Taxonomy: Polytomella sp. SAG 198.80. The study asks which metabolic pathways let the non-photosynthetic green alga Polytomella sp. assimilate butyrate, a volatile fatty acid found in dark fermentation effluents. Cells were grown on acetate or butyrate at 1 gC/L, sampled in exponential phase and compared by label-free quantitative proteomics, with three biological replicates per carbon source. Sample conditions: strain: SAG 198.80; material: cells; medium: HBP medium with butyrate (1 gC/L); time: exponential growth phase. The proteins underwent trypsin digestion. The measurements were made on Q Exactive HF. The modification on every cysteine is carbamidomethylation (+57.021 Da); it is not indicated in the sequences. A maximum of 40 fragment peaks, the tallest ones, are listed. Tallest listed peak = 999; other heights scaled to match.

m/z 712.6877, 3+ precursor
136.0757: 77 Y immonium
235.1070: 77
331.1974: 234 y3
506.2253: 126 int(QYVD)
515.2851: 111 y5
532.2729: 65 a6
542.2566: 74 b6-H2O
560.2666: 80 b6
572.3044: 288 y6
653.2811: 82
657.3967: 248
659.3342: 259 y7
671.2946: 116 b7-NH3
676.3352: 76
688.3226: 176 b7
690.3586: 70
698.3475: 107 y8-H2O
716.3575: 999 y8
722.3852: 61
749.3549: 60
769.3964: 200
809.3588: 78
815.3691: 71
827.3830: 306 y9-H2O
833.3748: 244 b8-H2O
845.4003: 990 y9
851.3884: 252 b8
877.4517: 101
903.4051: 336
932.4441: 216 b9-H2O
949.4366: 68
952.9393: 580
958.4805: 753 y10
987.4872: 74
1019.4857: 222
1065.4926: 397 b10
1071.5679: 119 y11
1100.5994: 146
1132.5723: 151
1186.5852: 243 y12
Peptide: TSNSGIQYVDILEGSGPSPSK - very strong
Bond coverage: 12 of 20 | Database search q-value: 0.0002 | Protein match: peptidylprolyl isomerase (PPAR00522_LOCUS13563, A0A7S0YIP7) | Location: 48-68 | Observed mass: 2135.041 Da